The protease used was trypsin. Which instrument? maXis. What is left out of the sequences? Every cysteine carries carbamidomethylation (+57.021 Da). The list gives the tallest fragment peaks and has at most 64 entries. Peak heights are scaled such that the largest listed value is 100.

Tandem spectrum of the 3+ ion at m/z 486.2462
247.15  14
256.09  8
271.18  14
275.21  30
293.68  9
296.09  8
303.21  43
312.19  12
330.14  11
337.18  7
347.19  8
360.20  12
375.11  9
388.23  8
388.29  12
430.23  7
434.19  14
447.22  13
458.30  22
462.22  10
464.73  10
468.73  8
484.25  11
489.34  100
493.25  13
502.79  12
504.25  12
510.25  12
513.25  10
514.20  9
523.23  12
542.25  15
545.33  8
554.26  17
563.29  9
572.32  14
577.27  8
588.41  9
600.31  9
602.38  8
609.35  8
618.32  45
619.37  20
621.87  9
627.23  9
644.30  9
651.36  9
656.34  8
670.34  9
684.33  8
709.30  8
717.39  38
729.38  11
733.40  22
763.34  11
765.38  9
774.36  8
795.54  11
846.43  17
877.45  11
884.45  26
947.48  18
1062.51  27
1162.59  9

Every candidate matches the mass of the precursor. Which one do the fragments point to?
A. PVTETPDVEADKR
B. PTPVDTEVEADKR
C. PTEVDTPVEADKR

Choice B, PTPVDTEVEADKR. Matched b and y ions by option: 3 for A, 7 for B and 4 for C.

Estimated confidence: almost certain, 99%
Fragment assignments:
ion	m/z
y2	303.21
b5	510.25
internal PVDTE	542.25
y5-H2O	600.31
y5	618.32
y6	717.39
y7	846.43
y8	947.48
y9	1062.51